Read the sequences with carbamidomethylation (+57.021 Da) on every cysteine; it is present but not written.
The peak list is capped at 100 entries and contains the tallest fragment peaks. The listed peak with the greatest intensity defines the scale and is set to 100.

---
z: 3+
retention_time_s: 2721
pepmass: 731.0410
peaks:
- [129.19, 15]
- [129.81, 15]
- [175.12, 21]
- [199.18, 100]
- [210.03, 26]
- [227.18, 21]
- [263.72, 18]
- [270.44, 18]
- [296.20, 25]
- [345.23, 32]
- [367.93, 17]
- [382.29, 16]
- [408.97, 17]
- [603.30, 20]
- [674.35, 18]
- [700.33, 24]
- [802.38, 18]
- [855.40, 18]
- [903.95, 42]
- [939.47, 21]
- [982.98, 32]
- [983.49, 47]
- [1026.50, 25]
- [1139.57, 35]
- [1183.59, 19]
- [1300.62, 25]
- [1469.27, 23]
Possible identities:
#1 LISAPTNFAHLSHMGPGDGIR | fairly high
Modified residues: none | Molecular formula: C96H151N29O28S | Monoisotopic mass: 2190.1004 Da | Matched intensity: 64% | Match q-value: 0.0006 | Source protein: non-specific serine/threonine protein kinase (LOC113507599, A0A7E5WZD4) | Protein positions: 1675-1695 | Measured neutral mass: 2190.101 Da
Assignments: 175.12 y1, 199.18 a2, 227.18 b2, 296.20 b3-H2O, 345.23 y3, 674.35 y13 2+, 802.38 y8, 855.40 y16 2+, 903.95 y17 2+, 939.47 y18 2+, 982.98 y19 2+, 983.49 y19 2+ 13C, 1026.50 y10, 1139.57 y11

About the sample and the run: The sample derives from Trichoplusia ni. Recorded for this sample: strain: High Five cells; material: purified recombinant human UBR4/KCMF1/CALM1 complex with copurified insect proteins; extract: HisTrap affinity and size-exclusion purification. Proteins were cut into peptides with trypsin. The instrument in this experiment was Orbitrap Exploris 480; ions were fragmented by HCD.